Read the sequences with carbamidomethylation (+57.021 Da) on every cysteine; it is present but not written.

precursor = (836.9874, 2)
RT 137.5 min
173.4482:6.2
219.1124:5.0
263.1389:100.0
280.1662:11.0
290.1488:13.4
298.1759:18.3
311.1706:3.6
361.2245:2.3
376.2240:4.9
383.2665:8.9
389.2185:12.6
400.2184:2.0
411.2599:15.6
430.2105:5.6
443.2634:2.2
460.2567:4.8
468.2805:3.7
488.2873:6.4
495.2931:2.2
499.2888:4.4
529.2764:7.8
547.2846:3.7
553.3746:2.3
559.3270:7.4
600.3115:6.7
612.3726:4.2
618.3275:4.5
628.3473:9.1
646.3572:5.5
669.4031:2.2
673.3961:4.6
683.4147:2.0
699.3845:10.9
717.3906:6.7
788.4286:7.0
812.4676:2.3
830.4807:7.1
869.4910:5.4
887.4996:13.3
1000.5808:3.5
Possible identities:
- AFAVVASALGIPSLLPF - 0.99
Precursor mass error: +0.2 ppm
Intensity explained: 76%
Bonds covered: 12 of 16
Protein match: Splicing factor 3B subunit 1 (SF3B1, O75533)
Residues: 631-647
Taxon: Homo sapiens
Precursor neutral mass: 1671.960 Da
Cleavage: one end was not made by the enzyme
Order not fixed by the main ion series: A1-F2, P12-L14, P16-F17
Peak assignments:
263.1389: y2
298.1759: internal IPS
411.2599: internal IPSL
290.1488: b3
887.4996: b10
389.2185: b4
280.1662: internal IPS-H2O
699.3845: b8-H2O
628.3473: b7-H2O
559.3270: b6
830.4807: b9
717.3906: b8
488.2873: b5
646.3572: b7
869.4910: b10-H2O
219.1124: b2
376.2240: y3
673.3961: y6
1000.5808: b11
361.2245: a4
812.4676: b9-H2O

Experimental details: The material is from Homo sapiens. Sample conditions: strain: HepG2; material: cell lysate; extract: anti-Flag pull-down; time: 24 h after adenovirus. The enzyme used for digestion was trypsin. Acquisition details: instrument Orbitrap Fusion, fragmentation HCD.